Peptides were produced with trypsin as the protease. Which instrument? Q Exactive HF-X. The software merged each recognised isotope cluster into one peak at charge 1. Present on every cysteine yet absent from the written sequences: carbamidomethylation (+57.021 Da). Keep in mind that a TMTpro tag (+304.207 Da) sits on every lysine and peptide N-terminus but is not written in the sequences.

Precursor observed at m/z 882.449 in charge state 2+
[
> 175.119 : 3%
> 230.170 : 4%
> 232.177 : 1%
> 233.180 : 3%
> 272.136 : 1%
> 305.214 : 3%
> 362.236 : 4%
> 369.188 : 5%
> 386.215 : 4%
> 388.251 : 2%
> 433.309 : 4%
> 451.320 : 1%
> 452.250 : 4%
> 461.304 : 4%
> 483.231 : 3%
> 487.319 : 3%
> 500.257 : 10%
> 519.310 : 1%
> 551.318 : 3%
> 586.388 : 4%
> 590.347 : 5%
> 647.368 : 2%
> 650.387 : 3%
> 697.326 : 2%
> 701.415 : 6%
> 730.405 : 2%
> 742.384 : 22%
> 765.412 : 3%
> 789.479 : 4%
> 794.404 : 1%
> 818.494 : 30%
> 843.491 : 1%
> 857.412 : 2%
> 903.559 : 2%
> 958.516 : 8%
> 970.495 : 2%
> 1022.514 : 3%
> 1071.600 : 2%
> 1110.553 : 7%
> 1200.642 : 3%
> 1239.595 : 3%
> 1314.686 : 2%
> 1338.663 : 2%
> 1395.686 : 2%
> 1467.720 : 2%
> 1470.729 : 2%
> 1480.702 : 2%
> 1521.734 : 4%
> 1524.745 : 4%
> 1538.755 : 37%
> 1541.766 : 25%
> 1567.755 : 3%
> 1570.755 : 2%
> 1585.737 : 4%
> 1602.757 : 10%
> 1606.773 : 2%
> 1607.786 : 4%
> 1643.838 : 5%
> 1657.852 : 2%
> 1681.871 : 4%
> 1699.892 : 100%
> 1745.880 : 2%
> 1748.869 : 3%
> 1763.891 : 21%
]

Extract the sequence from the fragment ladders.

The precursor ion at m/z 882.449 carries charge 2+, so its neutral mass is 1762.883 Da.

The y ions, taken from the C-terminus, build up from water plus a proton (19.018):
y1 175.119: +156.101 = R
y3 386.215: +211.096 = a mass that would fit N + P
y4 500.257: +114.042 = N
y6 742.384: +242.127 = a mass that would fit E + L/I
y7 857.412: +115.028 = D
y8 970.495: +113.083 = L/I
Difference between MH+ and the last y ion: 793.40 = an unread stretch

Beginning at a proton (1.007), read the b ions from the N-terminus:
b1 362.236: +361.229 = G with the terminal +304.21
b2 461.304: +99.068 = V
b3 590.347: +129.043 = E
b4 647.368: +57.021 = G
b5 794.404: +147.036 = M(+15.99)
b7 1022.514: +228.110 = a mass that would fit D + L/I, or E + V, or M + P

These singly charged ions give only part of the sequence: GVEGM(+15.99)LD(242.127 Da)N(211.096 Da)R. L = Leu or Ile.

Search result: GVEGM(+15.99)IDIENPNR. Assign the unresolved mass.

242.127 = IE (calculated 242.127)
211.096 = PN (calculated 211.096)
The whole peptide comes to 1762.884 Da, against 1762.883 measured.

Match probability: 99%
Peak identities:
175.119,y1
386.215,y3
500.257,y4
742.384,y6
857.412,y7
970.495,y8
362.236,b1
461.304,b2
590.347,b3
647.368,b4
794.404,b5
1022.514,b7
272.136,y2-NH3
369.188,y3-NH3
483.231,y4-NH3
1110.553,y10-CH4SO
1239.595,y11-CH4SO
1338.663,y12-CH4SO
730.405,b5-CH4SO
843.491,b6-CH4SO
958.516,b7-CH4SO
1071.600,b8-CH4SO
1200.642,b9-CH4SO
1314.686,b10-CH4SO
433.309,a2
1763.891,parent
305.214,whole tag